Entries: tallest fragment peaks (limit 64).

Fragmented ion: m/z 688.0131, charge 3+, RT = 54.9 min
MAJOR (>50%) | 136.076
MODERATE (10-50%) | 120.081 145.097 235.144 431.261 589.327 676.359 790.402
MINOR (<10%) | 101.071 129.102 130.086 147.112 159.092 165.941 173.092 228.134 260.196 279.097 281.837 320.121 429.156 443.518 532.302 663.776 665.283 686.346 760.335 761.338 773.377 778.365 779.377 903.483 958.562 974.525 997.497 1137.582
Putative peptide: TATYNNIFYAINSGTGQVK
ID confidence: secure, 99%
Error: +0.4 ppm
Cleavages seen: 12 of 18
Neutral mass: 2061.017 Da
Order taken from the database: T1-A2, T3-N6, G16-V18
Explained peaks:
| m/z | ion |
|---|---|
| 101.071 | imm. Q |
| 120.081 | imm. F |
| 129.102 | y1-18 |
| 130.086 | y1-17 |
| 136.076 | imm. Y |
| 145.097 | a2 |
| 147.112 | y1 |
| 173.092 | b2 |
| 228.134 | NI internal |
| 431.261 | y4 |
| 532.302 | y5 |
| 589.327 | y6 |
| 665.283 | b6 |
| 676.359 | y7 |
| 761.338 | b7-17 |
| 773.377 | y8-17 |
| 778.365 | b7 |
| 790.402 | y8 |
| 903.483 | y9 |
| 974.525 | y10 |
| 1137.582 | y11 |

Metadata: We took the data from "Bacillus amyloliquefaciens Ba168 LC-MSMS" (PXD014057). Sample origin: Bacillus amyloliquefaciens. Recorded for this sample: strain: Ba168 (CGMCC 6462); material: culture supernatant proteins; medium: inorganic nitrogen medium (glucose, ammonium sulfate); time: 72 h; extract: ammonium sulfate precipitate, tryptic digest. Proteins were subjected to digestion with trypsin. Mass spectrometer: Q Exactive.